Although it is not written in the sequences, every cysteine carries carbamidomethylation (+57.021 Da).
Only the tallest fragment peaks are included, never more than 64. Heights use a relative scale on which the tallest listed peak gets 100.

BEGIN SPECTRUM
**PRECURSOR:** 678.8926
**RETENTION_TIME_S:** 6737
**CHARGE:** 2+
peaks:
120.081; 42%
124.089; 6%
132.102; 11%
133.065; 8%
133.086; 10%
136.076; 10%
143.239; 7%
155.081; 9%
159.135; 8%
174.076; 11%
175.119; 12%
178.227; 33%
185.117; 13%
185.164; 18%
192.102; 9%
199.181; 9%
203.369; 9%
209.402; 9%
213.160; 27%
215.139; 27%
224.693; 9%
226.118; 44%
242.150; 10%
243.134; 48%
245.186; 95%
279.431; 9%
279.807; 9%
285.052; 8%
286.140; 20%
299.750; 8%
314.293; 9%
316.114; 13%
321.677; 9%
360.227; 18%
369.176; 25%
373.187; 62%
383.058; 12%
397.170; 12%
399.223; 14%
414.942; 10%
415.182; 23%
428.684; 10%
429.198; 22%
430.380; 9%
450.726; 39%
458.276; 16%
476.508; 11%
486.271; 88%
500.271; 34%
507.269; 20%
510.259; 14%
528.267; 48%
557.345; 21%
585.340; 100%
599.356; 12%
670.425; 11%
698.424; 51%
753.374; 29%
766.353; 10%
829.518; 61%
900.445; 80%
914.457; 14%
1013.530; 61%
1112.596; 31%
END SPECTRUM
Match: IEEGVPQFLVLI (99%)
Molecular formula: C65H105N13O18
Precursor error: +0.4 ppm
Matched intensity: 63%
Bonds covered: 8 of 11
Source protein: Collagen alpha-3(VI) chain (COL6A3, P12111)
Termini: one end was not made by the enzyme
Order not fixed by the main ion series: I1-E2, E3-G4, P6-Q7
Ions assigned: 585.340 [int. PQFLV], 245.186 [y2], 486.271 [int. PQFL], 900.445 [b8], 373.187 [int. PQF], 829.518 [y7], 1013.530 [b9], 698.424 [int. PQFLVL], 528.267 [b5], 243.134 [b2], 120.081 [immonium F], 500.271 [a5], 1112.596 [b10], 753.374 [b7], 215.139 [a2], 415.182 [int. EEGV], 429.198 [b4], 286.140 [int. EGV], 360.227 [int. FLV], 510.259 [b5-H2O], 316.114 [int. EEG], 132.102 [y1]

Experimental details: Sample from Homo sapiens. Proteins were subjected to digestion with trypsin. MS2 spectra: HCD, acquired on Orbitrap Fusion Lumos.